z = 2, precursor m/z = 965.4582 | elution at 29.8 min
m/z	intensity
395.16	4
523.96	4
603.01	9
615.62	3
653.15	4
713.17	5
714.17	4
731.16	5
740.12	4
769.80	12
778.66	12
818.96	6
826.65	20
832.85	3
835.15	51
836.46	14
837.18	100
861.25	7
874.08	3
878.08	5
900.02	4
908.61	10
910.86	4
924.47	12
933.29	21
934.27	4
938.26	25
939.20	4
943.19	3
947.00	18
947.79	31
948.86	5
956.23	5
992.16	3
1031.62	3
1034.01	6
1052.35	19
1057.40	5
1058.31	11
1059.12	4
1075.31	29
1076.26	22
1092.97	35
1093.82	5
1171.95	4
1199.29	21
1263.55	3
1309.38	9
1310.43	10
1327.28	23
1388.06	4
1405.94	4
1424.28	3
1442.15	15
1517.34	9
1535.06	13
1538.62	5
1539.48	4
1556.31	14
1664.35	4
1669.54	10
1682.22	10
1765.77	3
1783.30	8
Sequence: IFLNDQM(ox)NTPSEEFTK - 0.99
Mods: oxidation on M7; Theoretical neutral mass: 1928.8826 Da; Precursor mass error: +10.0 ppm; Matched intensity: 59%; Protein: Restriction endonuclease type I HsdR N-terminal domain-containing protein (C8U37_10572, A0A2T5IMY4); Location: 179-194; Organism: Trichococcus patagoniensis
Fragment assignments:
395.16,y3+
523.96,y4+
603.01,b5+
653.15,y5+
713.17,b6-H2O+
731.16,b6+
740.12,y6+
769.80,y13-H2O++
778.66,y13++
835.15,y14++
837.18,y7+
861.25,b7-NH3+
878.08,b7+
908.61,y15++
938.26,y8+
939.20,y8+ isotope
956.23,precursor-H2O++
992.16,b8+
1052.35,y9+
1075.31,b9-H2O+
1199.29,y10+
1309.38,y11-H2O+
1310.43,y11-NH3+
1327.28,y11+
1424.28,y12-H2O+
1442.15,y12+
1517.34,b13-H2O+
1538.62,y13-H2O+
1556.31,y13+
1669.54,y14+

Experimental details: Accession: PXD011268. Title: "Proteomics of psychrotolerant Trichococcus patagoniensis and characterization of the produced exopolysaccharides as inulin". The sample was obtained from Trichococcus patagoniensis. Proteins were subjected to digestion with trypsin. Acquisition: CID on LTQ Orbitrap. Low-resolution MS/MS; allow 0.5 m/z on fragment masses.